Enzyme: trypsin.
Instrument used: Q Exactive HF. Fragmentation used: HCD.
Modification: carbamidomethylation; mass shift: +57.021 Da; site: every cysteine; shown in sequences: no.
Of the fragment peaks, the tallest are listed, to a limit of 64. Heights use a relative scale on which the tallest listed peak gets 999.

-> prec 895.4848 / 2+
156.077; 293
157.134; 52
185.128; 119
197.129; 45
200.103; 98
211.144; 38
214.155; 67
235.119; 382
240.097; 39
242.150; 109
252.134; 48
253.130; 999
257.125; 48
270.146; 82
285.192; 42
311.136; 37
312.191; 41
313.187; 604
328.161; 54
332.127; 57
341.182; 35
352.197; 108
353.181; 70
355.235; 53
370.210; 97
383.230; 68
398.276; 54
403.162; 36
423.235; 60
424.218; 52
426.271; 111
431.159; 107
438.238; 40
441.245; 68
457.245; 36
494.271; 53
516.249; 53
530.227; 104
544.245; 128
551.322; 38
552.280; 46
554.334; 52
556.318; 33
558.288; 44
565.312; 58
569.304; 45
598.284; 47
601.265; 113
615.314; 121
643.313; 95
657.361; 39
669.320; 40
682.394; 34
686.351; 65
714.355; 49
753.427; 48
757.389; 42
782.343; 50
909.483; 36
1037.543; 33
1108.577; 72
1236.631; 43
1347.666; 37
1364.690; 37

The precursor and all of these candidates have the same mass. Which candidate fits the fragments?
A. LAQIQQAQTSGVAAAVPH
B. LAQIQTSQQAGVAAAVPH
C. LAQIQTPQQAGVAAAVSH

LAQIQQAQTSGVAAAVPH (A). Counting the matched b and y ions gives 17 for A, 12 for B and 7 for C.

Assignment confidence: firm, 99%
Ions assigned: 253.13 y2; 313.19 b3; 235.12 y2-H2O; 156.08 y1; 185.13 b2; 426.27 b4; 242.15 int QI; 352.20 y3; 200.10 int AQ; 370.21 int QIQ; 1108.58 y12; 441.25 int AQIQ; 214.16 int QI-CO; 423.24 y4; 565.31 y6; 398.28 a4; 328.16 int QQA; 494.27 y5; 157.13 a2; 554.33 b5; 753.43 b7; 257.13 int QQ; 197.13 int VP; 1236.63 y13; 285.19 a3; 1364.69 y14; 1347.67 y14-NH3; 909.48 y10; 682.39 b6; 1037.54 y11